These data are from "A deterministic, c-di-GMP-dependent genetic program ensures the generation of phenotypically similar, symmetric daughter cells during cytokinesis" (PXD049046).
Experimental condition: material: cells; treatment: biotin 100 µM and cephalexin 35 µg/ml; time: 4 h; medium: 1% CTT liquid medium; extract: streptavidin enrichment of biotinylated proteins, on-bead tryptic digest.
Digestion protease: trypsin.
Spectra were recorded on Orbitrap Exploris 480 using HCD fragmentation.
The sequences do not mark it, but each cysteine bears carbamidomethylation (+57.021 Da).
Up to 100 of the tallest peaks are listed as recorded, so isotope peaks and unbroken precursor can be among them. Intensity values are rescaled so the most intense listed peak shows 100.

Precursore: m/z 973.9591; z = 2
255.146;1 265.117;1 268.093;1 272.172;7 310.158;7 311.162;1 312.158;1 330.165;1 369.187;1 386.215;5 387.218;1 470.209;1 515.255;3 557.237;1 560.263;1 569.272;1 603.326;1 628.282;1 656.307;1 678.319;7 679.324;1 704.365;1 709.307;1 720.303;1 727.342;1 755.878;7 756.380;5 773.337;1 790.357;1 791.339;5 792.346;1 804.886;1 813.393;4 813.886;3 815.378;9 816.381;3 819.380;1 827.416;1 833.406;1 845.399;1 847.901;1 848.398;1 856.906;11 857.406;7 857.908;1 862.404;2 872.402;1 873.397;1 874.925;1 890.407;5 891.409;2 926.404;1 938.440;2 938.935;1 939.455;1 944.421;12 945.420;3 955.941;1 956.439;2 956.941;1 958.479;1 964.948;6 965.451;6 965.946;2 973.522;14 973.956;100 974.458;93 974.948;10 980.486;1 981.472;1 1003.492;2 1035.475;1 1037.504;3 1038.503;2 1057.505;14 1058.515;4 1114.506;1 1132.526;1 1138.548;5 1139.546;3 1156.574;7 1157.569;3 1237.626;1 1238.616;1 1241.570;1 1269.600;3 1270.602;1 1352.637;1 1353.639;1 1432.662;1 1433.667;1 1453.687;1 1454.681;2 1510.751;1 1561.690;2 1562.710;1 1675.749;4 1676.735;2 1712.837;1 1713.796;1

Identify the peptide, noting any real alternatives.
1. AYSDK[Biotin]VIEHYENPR (prob. 0.90)

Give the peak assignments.
- 255.146: y2-NH3
- 272.172: y2
- 369.187: y3-NH3
- 386.215: y3
- 387.218: y3 isotope
- 470.209: internal DK[Biotin]
- 515.255: y4
- 557.237: internal SDK[Biotin]
- 569.272: internal DK[Biotin]V
- 656.307: internal SDK[Biotin]V
- 678.319: y5
- 679.324: y5 isotope
- 720.303: internal YSDK[Biotin]
- 755.878: y10++
- 756.380: y10++ isotope
- 773.337: b5-H2O
- 791.339: b5
- 792.346: b5 isotope
- 804.886: y11-NH3++
- 813.393: y11++
- 815.378: y6
- 816.381: y6 isotope
- 847.901: y12-H2O++
- 848.398: y12-H2O++ isotope
- 856.906: y12++
- 857.406: y12++ isotope
- 857.908: y12++ 2nd isotope
- 872.402: b6-H2O
- 890.407: b6
- 891.409: b6 isotope
- 926.404: y7-H2O
- 938.440: y13++
- 938.935: y13++ isotope
- 944.421: y7
- 945.420: y7 isotope
- 964.948: precursor-H2O++
- 965.451: precursor-H2O++ isotope
- 965.946: precursor-H2O++ 2nd isotope
- 973.956: precursor++
- 974.458: precursor++ isotope
- 1003.492: b7
- 1057.505: y8
- 1058.515: y8 isotope
- 1132.526: b8
- 1156.574: y9
- 1157.569: y9 isotope
- 1269.600: b9
- 1270.602: b9 isotope
- 1432.662: b10
- 1433.667: b10 isotope
- 1510.751: y10
- 1561.690: b11
- 1675.749: b12